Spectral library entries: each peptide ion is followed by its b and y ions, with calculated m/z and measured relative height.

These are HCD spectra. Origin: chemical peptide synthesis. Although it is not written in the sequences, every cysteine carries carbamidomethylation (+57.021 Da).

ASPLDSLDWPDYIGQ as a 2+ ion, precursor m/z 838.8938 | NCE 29
| 1530.711 | 2 | (b14)
| 1473.690 | 4 | (b13)
| 1360.606 | 10 | (b12)
| 1197.542 | 3 | (b11)
| 993.431 | 2 | (y8)
| 985.463 | 30 | (b9)
| 878.404 | 27 | (y7)
| 799.383 | 17 | (b8)
| 692.325 | 100 | (y6)
| 684.356 | 6 | (b7)
| 571.272 | 5 | (b6)
| 484.240 | 6 | (b5)
| 480.245 | 6 | (y4)
| 369.213 | 4 | (b4)
| 317.182 | 13 | (y3)
| 256.129 | 4 | (b3)
| 204.098 | 72 | (y2)
| 159.076 | 3 | (b2)
| 147.076 | 35 | (y1)

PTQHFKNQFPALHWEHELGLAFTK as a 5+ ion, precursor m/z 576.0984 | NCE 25
| 931.460 | 7 | (b15++)
| 874.960 | 52 | (y15++)
| 828.085 | 20 | (b21+++)
| 805.087 | 12 | (y20+++)
| 804.406 | 12 | (b20+++)
| 790.915 | 13 | (y13++)
| 766.712 | 26 | (b19+++)
| 749.456 | 33 | (y7)
| 734.373 | 32 | (y12++)
| 713.365 | 11 | (y18+++)
| 710.010 | 62 | (b17+++)
| 705.370 | 21 | (b12++)
| 666.996 | 39 | (b16+++)
| 665.843 | 53 | (y11++)
| 648.828 | 20 | (b11++)
| 636.372 | 100 | (y6)
| 632.665 | 16 | (y16+++)
| 621.309 | 20 | (b15+++)
| 583.642 | 35 | (y15+++)
| 579.350 | 11 | (y5)
| 578.295 | 7 | (b14+++)
| 572.803 | 9 | (y10++)
| 564.783 | 26 | (b9++)
| 551.291 | 17 | (y14+++)
| 516.269 | 21 | (b13+++)
| 508.282 | 6 | (y9++)
| 491.249 | 11 | (b8++)
| 489.917 | 17 | (y12+++)
| 466.266 | 35 | (y4)
| 464.225 | 15 | (b4)
| 432.888 | 9 | (b11+++)
| 427.219 | 7 | (b7++)
| 409.209 | 5 | (b10+++)
| 395.229 | 20 | (y3)
| 376.858 | 5 | (b9+++)
| 375.231 | 5 | (y7++)
| 370.198 | 16 | (b6++)
| 248.160 | 14 | (y2)
| 199.108 | 12 | (b2)
| 147.113 | 20 | (y1)

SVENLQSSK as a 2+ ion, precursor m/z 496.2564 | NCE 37
| 904.473 | 2 | (y8)
| 805.405 | 95 | (y7)
| 676.362 | 46 | (y6)
| 562.320 | 40 | (y5)
| 543.277 | 2 | (b5)
| 449.235 | 44 | (y4)
| 321.177 | 100 | (y3)
| 316.150 | 5 | (b3)
| 234.145 | 30 | (y2)
| 225.121 | 26 | (y4++)
| 187.108 | 92 | (b2)
| 147.113 | 84 | (y1)